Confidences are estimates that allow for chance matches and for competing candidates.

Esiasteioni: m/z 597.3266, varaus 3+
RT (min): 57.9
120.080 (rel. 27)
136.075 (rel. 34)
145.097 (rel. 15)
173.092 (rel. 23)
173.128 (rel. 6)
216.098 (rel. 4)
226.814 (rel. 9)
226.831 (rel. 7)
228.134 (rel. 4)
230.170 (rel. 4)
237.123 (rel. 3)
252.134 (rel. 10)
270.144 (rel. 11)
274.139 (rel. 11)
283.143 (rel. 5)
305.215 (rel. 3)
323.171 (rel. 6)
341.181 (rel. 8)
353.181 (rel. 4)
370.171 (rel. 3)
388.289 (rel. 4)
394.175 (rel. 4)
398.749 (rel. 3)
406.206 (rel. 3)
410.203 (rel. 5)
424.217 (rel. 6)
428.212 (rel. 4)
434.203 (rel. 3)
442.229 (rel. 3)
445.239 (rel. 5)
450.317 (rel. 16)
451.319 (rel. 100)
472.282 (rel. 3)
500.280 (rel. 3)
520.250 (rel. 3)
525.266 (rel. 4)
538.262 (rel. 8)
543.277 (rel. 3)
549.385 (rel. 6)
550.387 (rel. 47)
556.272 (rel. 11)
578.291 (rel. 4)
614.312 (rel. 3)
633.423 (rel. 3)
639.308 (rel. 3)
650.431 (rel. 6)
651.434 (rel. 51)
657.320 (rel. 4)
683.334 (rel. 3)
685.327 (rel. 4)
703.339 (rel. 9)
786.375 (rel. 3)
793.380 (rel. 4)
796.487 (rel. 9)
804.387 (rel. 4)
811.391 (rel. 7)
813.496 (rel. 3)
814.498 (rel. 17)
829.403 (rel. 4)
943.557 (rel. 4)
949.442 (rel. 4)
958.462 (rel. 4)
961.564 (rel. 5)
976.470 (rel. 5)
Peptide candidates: {"TATPATASQFYTVK(tmtpro)": "99%"}
Calculated mass: 1788.9583 Da
Explained peaks:
120.080 (rel. 27) [imm F]
136.075 (rel. 34) [imm Y]
145.097 (rel. 15) [a2]
173.092 (rel. 23) [b2]
173.128 (rel. 6) [?]
216.098 (rel. 4) [SQ internal]
226.814 (rel. 9) [?]
226.831 (rel. 7) [?]
228.134 (rel. 4) [?]
230.170 (rel. 4) [?]
237.123 (rel. 3) [?]
252.134 (rel. 10) [ATP-H2O internal]
270.144 (rel. 11) [ATP internal]
274.139 (rel. 11) [b3]
283.143 (rel. 5) [?]
305.215 (rel. 3) [intact tag]
323.171 (rel. 6) [?]
341.181 (rel. 8) [ATPA internal]
353.181 (rel. 4) [b4-H2O]
370.171 (rel. 3) [?]
388.289 (rel. 4) [?]
394.175 (rel. 4) [?]
398.749 (rel. 3) [y4-H2O²⁺]
406.206 (rel. 3) [?]
410.203 (rel. 5) [?]
424.217 (rel. 6) [b5-H2O]
428.212 (rel. 4) [PATAS internal]
434.203 (rel. 3) [ASQF internal]
442.229 (rel. 3) [b5]
445.239 (rel. 5) [?]
450.317 (rel. 16) [?]
451.319 (rel. 100) [y1]
472.282 (rel. 3) [y5-H2O²⁺]
500.280 (rel. 3) [?]
520.250 (rel. 3) [?]
525.266 (rel. 4) [b6-H2O]
538.262 (rel. 8) [?]
543.277 (rel. 3) [b6]
549.385 (rel. 6) [?]
550.387 (rel. 47) [y2]
556.272 (rel. 11) [PATASQ internal]
578.291 (rel. 4) [?]
614.312 (rel. 3) [b7]
633.423 (rel. 3) [y3-H2O]
639.308 (rel. 3) [?]
650.431 (rel. 6) [?]
651.434 (rel. 51) [y3]
657.320 (rel. 4) [?]
683.334 (rel. 3) [b8-H2O]
685.327 (rel. 4) [?]
703.339 (rel. 9) [?]
786.375 (rel. 3) [?]
793.380 (rel. 4) [?]
796.487 (rel. 9) [y4-H2O]
804.387 (rel. 4) [?]
811.391 (rel. 7) [b9-H2O]
813.496 (rel. 3) [?]
814.498 (rel. 17) [y4]
829.403 (rel. 4) [b9]
943.557 (rel. 4) [y5-H2O]
949.442 (rel. 4) [?]
958.462 (rel. 4) [b10-H2O]
961.564 (rel. 5) [y5]
976.470 (rel. 5) [b10]

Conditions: The digest was prepared with trypsin. Recorded on Orbitrap Fusion Lumos.